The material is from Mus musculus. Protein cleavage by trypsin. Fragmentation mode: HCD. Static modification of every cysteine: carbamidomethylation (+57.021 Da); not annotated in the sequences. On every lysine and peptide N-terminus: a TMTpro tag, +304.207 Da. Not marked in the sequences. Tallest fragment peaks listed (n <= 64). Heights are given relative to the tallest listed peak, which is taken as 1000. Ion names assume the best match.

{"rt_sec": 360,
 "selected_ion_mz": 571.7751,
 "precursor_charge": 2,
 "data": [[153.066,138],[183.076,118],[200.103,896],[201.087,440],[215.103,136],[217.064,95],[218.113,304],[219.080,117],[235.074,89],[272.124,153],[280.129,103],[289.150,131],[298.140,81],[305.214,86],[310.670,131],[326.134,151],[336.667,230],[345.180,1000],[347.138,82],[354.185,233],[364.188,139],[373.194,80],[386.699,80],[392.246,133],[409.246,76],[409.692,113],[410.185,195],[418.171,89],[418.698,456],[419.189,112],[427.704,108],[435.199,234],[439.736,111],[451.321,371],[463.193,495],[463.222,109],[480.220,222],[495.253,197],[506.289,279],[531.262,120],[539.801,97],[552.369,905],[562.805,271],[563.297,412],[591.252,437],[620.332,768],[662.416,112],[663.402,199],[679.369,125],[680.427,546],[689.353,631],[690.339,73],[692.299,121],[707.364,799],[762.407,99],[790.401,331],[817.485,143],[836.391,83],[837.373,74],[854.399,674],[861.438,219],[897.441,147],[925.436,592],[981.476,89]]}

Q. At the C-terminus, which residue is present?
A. Alanine [A].

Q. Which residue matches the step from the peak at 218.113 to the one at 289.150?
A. For a gap of 71.037, the match is alanine (A), with residue mass 71.037.

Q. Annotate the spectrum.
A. 218.113 y2+ +QA; 289.150 y3+ +A; 392.246 b1+ +S; 506.289 b2+ +N; 620.332 b3+ +N; 707.364 b4+ +S; 854.399 b5+ +M(ox); 925.436 b6+ +A; 200.103 y2-H2O+; 201.087 y2-NH3+; 272.124 y3-NH3+; 689.353 b4-H2O+; 690.339 b4-NH3+; 790.401 b5-CH4SO+; 836.391 b5-H2O+; 837.373 b5-NH3+; 861.438 b6-CH4SO+; 679.369 a4+; 897.441 a6+; 347.138 M(ox)AQ internal; 305.214 cleaved tag

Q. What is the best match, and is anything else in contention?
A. SNNSM(ox)AQA
Conf.: firm, 99%
Competing matches: none in contention

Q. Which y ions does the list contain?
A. y2 and y3.

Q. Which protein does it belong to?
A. Charged multivesicular body protein 2a (Chmp2a, Q9DB34), residues 95 to 102.

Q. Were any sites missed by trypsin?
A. No.